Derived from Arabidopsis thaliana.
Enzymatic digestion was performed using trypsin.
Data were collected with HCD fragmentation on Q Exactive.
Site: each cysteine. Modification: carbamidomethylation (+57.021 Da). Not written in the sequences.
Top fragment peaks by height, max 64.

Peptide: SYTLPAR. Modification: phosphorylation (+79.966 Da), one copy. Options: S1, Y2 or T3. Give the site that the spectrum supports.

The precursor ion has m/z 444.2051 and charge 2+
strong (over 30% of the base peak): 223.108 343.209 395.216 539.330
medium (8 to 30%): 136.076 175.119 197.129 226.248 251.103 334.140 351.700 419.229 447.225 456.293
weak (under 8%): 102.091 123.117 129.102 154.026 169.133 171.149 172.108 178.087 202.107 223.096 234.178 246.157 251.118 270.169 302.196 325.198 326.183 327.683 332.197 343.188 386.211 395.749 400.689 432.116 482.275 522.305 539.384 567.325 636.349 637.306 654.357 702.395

The site of modification is T3; the peptide is SYT[+79.9663]LPAR. T3, not Y2, is consistent with b(2) at 251.103 and y(5) at 637.306. Looking at b(2) at 251.103, y(6) 2+ at 400.689 and y(5) at 637.306, the match is with T3, not with S1.

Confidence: confident, 99%
Peak labels: y(1) 175.119, y(2) 246.157, y(3) 343.209, y(4) 456.293, y(5) 637.306, y(6) 2+ 400.689, b(2) 251.103, b(3) 432.116, y(3)-H2O 325.198, y(3)-NH3 326.183, y(5)-H3PO4 539.330, y(5)-H3PO4 2+ 270.169, y(6)-H3PO4 702.395, y(6)-H3PO4 2+ 351.700, b(3)-H3PO4 334.140, b(4)-H3PO4 447.225, a(2) 223.108, precursor-H3PO4 2+ 395.216, Y immonium 136.076